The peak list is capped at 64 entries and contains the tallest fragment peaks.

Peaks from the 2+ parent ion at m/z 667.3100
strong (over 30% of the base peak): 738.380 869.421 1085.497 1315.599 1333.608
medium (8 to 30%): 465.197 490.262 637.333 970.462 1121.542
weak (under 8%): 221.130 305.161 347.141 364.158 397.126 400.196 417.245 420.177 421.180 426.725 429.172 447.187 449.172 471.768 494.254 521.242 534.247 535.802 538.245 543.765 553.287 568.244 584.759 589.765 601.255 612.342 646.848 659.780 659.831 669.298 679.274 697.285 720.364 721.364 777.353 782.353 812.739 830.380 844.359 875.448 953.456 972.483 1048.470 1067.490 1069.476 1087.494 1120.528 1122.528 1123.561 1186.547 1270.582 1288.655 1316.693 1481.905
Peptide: FTDTMTFK[Carboxymethyl]ER
ID confidence: 70%
Other possibilities: another sequence or form (prob. 30%)
Observed mass: 1332.605 Da
Annotated peaks:
y3 490.262
y4 637.333
y5 738.380
y6 869.421
y7 970.462
y8 1085.497
y9 1186.547
b4 465.197
b6 697.285
b7 844.359
y5-H2O 720.364
y5-NH3 721.364
y7-NH3 953.456
y8-H2O 1067.490
y8-H2O 2+ 534.247
b4-H2O 447.187
b6-H2O 679.274
a2 221.130
a6 669.298
p 1333.608
int TDTM 449.172

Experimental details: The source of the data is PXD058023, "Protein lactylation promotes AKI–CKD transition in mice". The sample analysed here came from Mus musculus. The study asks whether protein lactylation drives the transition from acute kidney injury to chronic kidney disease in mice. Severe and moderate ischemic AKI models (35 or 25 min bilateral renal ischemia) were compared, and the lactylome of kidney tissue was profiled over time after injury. Recorded for this sample: material: kidney. Proteolytic enzyme: trypsin. Data were collected on timsTOF Pro. The peak lists were processed by MaxQuant, which moves fragments of known charge to their 1+ m/z.